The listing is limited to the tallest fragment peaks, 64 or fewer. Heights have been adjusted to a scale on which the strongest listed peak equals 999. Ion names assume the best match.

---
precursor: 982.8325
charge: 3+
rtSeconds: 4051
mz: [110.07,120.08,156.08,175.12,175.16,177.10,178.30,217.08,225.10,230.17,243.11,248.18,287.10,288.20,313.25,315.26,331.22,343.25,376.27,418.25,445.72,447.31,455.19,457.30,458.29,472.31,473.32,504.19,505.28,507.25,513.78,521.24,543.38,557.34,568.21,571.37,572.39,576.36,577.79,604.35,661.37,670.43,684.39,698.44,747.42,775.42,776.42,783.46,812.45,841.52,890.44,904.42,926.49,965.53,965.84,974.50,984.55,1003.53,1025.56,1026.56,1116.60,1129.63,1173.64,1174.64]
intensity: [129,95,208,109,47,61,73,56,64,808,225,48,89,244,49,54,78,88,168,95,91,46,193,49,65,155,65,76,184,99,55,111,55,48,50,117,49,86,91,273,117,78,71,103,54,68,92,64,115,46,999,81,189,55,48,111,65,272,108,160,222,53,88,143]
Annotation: 110.07 [imm. H] | 120.08 [imm. F] | 156.08 [y1] | 217.08 [int SE] | 225.10 [y2-H2O] | 230.17 [whole tag] | 243.11 [y2] | 287.10 [int GND] | 331.22 [b1] | 418.25 [b2] | 455.19 [y4] | 472.31 [int NK[TMT6plex]] | 505.28 [b3] | 571.37 [int VNK[TMT6plex]] | 576.36 [a4] | 604.35 [b4] | 661.37 [b5] | 747.42 [a6] | 775.42 [b6] | 812.45 [y5] | 890.44 [b7] | 926.49 [y6] | 1003.53 [b8] | 1025.56 [y7] | 1116.60 [b9] | 1173.64 [b10]
Possible peptides:
- [TMT6plex]-TSSVGNDILGFDSEGNVVNK[TMT6plex]PDSH (confident)
PTMs: a TMT 6/10/11-plex tag on the N-terminus and a TMT 6/10/11-plex tag on K20; Chemical formula: C120[13C]8H202N32[15N]2O45; Calculated monoisotopic mass: 2945.4772 Da; Explained intensity: 62%; Bonds covered: 16 of 23; Neutral mass: 2945.476 Da; Termini: one end was not made by the enzyme; Order not fixed by the main ion series: F11-V17, P21-D22

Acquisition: The study covers Homo sapiens and Mus musculus. Recorded for this sample: method: TMT isobaric labelling, high pH reversed-phase fractionation, nanoLC-MS/MS DDA; fraction: fraction 10. The digest was prepared with trypsin. Fragmentation was done with HCD.